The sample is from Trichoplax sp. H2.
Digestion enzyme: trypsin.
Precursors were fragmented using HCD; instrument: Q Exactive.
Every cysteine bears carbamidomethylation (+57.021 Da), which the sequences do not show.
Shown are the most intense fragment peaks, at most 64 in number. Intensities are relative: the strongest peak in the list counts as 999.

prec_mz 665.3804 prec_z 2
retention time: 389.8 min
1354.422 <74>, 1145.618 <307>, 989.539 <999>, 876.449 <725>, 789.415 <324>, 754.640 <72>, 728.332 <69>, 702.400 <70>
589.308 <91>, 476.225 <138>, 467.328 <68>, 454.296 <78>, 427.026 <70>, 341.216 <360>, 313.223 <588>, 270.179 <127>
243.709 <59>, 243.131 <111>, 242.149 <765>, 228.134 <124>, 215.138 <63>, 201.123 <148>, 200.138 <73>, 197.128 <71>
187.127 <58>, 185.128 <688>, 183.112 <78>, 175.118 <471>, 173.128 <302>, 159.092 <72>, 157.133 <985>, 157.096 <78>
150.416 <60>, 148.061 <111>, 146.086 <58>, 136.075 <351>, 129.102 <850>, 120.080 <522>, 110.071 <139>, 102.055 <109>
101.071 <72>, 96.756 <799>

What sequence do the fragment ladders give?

Neutral mass 1328.746 Da (precursor m/z 665.3804, 2+).

The y series goes from the C-terminus, and its starting value is water plus a proton (19.018):
y1 175.118: +156.100 = R
y3 476.225: +301.107 = a gap (could be D + W, in either order)
y4 589.308: +113.083 = L/I
y5 702.400: +113.092 = L/I
y6 789.415: +87.015 = S
y7 876.449: +87.034 = S
y8 989.539: +113.090 = L/I
y10 1145.618: +156.079 = a gap (could be G + V, in either order)
The last y ion falls 184.14 short of MH+, which corresponds to a gap (could be A + L/I, in either order)

Start at 1.007 (a proton) and follow the b series from the N-terminus:
b2 185.128: +184.121 = a gap (could be A + L/I, in either order)
b3 242.149: +57.021 = G
b4 341.216: +99.067 = V
b5 454.296: +113.080 = L/I

These singly charged ions give only part of the sequence: <184.121>GVLSSLL<301.107>R. L is written for L/I.

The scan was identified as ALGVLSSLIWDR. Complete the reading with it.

The gap of 184.121 is AL, calculated 184.121.
The gap of 301.107 is WD, calculated 301.106.
Peptide mass: 1328.745 Da (calculated).

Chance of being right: 0.99
Assigned peaks: 175.12 = y1, 476.23 = y3, 589.31 = y4, 702.40 = y5, 789.42 = y6, 876.45 = y7, 989.54 = y8, 1145.62 = y10, 185.13 = b2, 242.15 = b3, 341.22 = b4, 454.30 = b5, 157.13 = a2, 313.22 = a4, 129.10 = internal GV-CO, 157.10 = internal GV, 173.13 = internal LS-CO, 183.11 = internal LS-H2O, 201.12 = internal LS, 270.18 = internal LGV, 159.09 = immonium W